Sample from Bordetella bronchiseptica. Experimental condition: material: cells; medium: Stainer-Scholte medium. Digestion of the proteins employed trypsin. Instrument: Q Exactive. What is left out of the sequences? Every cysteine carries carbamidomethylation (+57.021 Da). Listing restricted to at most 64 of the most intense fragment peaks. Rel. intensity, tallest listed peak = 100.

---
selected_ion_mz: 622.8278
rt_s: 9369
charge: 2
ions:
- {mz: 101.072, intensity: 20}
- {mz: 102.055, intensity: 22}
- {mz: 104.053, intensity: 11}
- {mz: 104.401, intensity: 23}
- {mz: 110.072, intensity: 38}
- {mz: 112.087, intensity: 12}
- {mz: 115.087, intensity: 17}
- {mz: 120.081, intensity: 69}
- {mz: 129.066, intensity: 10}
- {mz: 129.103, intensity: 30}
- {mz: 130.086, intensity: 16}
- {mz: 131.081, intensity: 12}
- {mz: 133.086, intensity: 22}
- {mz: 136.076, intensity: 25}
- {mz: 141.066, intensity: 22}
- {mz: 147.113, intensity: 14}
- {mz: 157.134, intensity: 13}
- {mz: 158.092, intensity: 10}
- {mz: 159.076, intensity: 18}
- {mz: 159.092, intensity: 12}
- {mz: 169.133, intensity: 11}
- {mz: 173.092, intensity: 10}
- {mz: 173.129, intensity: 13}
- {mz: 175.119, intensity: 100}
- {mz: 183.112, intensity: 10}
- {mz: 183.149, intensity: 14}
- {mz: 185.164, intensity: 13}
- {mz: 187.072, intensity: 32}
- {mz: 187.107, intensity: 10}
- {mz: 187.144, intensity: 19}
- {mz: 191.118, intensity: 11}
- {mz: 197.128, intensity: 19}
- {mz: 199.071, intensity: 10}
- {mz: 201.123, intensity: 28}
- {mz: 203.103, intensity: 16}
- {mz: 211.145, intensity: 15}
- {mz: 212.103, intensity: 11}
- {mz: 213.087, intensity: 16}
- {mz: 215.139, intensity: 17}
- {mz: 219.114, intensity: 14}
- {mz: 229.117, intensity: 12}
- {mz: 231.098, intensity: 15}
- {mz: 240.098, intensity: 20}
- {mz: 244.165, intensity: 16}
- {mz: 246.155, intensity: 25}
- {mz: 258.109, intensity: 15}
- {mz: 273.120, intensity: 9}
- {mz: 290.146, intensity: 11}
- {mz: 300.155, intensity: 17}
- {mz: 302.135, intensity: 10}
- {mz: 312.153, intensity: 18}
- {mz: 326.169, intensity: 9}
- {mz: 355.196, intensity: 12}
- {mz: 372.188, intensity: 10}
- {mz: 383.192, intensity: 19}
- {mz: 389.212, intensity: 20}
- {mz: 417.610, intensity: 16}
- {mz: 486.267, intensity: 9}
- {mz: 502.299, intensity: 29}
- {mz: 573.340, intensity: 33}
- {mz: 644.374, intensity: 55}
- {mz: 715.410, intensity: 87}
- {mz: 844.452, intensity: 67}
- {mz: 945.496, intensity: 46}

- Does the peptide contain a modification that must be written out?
  No reportable modification.

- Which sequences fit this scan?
  ADLTEAAALVDR, 0.99

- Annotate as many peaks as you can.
  m/z 102.055: imm(E)
m/z 112.087: imm(R-NH3)
m/z 158.092: y1-NH3
m/z 159.076: a2
m/z 175.119: y1
m/z 187.072: b2
m/z 187.144: internal LT-CO
m/z 197.128: internal LT-H2O
m/z 201.123: internal DL-CO
m/z 203.103: internal TE-CO
m/z 213.087: internal TE-H2O
m/z 215.139: internal LT
m/z 229.117: internal DL
m/z 231.098: internal TE
m/z 273.120: y2-NH3
m/z 290.146: y2
m/z 300.155: b3
m/z 302.135: internal TEA
m/z 372.188: y3-NH3
m/z 383.192: b4-H2O
m/z 389.212: y3
m/z 502.299: y4
m/z 573.340: y5
m/z 644.374: y6
m/z 715.410: y7
m/z 844.452: y8
m/z 945.496: y9

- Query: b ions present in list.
  b2 and b3.

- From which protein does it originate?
  Lipoprotein (L490_0036, A0ABR4R8T4), residues 84 to 95.